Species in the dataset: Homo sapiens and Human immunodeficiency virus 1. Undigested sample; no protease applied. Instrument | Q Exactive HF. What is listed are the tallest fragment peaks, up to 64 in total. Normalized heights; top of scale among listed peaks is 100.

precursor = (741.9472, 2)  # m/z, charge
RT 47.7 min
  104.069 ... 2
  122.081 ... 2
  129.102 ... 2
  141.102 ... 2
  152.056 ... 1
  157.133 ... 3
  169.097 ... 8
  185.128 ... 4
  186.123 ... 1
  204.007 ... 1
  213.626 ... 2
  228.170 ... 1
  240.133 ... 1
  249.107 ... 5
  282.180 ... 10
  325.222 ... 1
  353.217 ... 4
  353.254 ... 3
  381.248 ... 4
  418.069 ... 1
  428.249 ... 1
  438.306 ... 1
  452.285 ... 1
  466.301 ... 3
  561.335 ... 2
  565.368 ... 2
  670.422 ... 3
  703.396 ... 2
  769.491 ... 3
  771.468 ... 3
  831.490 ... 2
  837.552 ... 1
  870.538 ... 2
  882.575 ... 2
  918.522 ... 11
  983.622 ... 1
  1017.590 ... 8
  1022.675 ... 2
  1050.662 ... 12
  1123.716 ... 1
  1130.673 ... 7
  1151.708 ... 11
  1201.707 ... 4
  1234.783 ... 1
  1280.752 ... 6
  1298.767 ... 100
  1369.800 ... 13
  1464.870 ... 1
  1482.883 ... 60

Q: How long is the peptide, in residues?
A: Number of residues: 14.

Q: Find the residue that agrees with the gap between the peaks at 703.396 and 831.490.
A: The distance between the peaks is 128.094, which fits the residue mass of lysine (K), 128.095.

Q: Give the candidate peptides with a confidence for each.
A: IAPALVSKKLNVTE
How sure: very strong

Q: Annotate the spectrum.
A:
- y2, 249.107
- y6, 703.396
- y7, 831.490
- y8, 918.522
- y9, 1017.590
- y10, 1130.673
- y11, 1201.707
- y12, 1298.767
- y13, 1369.800
- b2, 185.128
- b3, 282.180
- b4, 353.217
- b5, 466.301
- b6, 565.368
- b12, 1234.783
- y12-H2O, 1280.752
- a2, 157.133
- a4, 325.222
- a5, 438.306
- parent, 1482.883
- internal AP-CO, 141.102
- internal AP, 169.097
- internal APA, 240.133
- internal PALV, 381.248
- internal LNVT, 428.249

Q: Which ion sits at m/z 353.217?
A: The ion at m/z 353.217 is b4, corresponding to the first 4 residues (IAPA), charge 1+.

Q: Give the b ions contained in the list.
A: b2, b3, b4, b5, b6 and b12.

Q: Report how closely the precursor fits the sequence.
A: The calculated m/z is 741.9481, so the error is -1.3 ppm.

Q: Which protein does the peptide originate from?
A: Alpha-enolase (ENO1, P06733, Homo sapiens), residues 73 to 86.